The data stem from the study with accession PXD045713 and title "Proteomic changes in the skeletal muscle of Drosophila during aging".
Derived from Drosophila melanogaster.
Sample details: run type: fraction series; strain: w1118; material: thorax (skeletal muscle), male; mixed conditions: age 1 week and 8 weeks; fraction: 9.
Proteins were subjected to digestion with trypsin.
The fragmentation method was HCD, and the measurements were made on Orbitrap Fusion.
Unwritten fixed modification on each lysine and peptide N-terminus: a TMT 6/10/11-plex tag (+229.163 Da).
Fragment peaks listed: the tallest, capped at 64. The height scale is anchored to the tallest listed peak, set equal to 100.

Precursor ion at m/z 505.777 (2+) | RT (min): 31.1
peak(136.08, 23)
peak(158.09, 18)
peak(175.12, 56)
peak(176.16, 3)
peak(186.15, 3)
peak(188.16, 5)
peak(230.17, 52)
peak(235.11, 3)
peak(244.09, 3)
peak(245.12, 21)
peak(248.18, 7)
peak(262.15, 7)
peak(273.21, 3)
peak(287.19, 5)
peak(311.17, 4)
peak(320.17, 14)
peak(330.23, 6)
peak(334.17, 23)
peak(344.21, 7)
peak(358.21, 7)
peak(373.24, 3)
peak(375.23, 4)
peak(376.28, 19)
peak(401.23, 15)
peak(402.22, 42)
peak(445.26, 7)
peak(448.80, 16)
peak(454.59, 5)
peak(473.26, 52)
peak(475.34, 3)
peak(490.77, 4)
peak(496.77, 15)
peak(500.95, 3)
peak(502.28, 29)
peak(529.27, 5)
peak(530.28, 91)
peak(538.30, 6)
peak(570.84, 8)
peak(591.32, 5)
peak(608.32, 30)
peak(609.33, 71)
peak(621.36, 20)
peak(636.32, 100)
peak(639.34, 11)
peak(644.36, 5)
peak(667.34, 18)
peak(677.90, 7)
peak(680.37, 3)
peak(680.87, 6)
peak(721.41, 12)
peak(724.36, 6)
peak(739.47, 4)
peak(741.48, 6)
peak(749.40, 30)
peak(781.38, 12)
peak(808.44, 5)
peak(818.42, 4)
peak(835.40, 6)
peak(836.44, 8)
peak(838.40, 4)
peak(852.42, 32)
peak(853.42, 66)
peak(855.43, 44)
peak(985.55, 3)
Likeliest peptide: GDAYLSR
ID confidence: 0.99
PTMs: only the fixed ones
Formula: C41[13C]4H72N11[15N]O14
Calculated mass: 1009.5395 Da
Neutral mass: 1009.539 Da
Interpreted peaks:
175.12: y1
262.15: y2
375.23: y3
538.30: y4
609.33: y5
724.36: y6
287.19: b1
402.22: b2
473.26: b3
636.32: b4
749.40: b5
836.44: b6
158.09: y1-NH3
245.12: y2-NH3
358.21: y3-NH3
591.32: y5-H2O
818.42: b6-H2O
445.26: a3
608.32: a4
721.41: a5
808.44: a6
496.77: p-H2O++
235.11: AY internal
136.08: immonium Y
230.17: whole tag